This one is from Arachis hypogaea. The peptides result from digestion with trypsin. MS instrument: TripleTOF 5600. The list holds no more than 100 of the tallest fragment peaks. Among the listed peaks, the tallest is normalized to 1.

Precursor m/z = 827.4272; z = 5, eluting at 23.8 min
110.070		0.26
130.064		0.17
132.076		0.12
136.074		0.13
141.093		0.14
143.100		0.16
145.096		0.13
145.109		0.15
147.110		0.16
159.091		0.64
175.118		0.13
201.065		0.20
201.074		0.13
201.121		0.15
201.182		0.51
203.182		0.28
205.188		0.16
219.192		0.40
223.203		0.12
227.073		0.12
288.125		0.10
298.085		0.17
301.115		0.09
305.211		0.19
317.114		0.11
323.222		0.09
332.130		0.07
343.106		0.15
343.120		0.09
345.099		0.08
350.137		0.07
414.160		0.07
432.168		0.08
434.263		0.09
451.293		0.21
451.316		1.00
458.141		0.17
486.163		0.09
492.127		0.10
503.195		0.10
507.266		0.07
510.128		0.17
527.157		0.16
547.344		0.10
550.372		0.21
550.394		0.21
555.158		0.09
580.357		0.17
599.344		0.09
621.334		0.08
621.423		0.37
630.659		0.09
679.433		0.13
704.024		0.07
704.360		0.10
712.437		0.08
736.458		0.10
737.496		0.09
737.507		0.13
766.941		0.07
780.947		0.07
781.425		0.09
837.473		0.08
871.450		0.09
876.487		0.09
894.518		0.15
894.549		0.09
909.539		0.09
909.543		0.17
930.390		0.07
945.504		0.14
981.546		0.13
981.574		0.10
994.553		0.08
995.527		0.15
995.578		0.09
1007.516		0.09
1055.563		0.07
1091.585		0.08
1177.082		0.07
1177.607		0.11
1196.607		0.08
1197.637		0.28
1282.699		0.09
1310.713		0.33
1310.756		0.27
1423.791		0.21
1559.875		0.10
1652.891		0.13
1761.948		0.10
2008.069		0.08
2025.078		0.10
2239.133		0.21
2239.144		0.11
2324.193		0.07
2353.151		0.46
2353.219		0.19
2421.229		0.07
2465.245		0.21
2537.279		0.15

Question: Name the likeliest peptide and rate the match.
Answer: (+304.21)-K(+304.21)GDC(+57.02)QLIHSGGQYGENLAWGSGDLSGTDAVK(+304.21)
Estimated probability: 0.99
Lower-ranked matches: none

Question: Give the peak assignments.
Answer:
  110.070 imm H
  136.074 imm Y
  159.091 imm W
  301.115 int. GEN
  305.211 tag ion
  451.316 y1
  550.394 y2
  621.423 y3
  704.024 b14³⁺
  704.360 b14³⁺ M+1
  736.458 y4
  737.507 b1
  780.947 b8²⁺
  894.518 y6
  945.504 b12²⁺
  981.546 y7
  1055.563 b14²⁺
  1177.082 b16²⁺
  1197.637 b5
  1310.756 b6
  1423.791 b7
  1761.948 b11
  2239.133 b15
  2353.151 b16
  2537.279 b18

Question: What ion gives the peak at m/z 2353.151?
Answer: The peak at m/z 2353.151 comes from b16, that is, the first 16 residues (KGDCQLIHSGGQYGEN), charge 1+.

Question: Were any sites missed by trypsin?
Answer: The sequence shows 1: after K1.

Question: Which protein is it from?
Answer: SCP domain-containing protein (Ahy_B10g100824, A0A444WXT7), residues 63 to 93.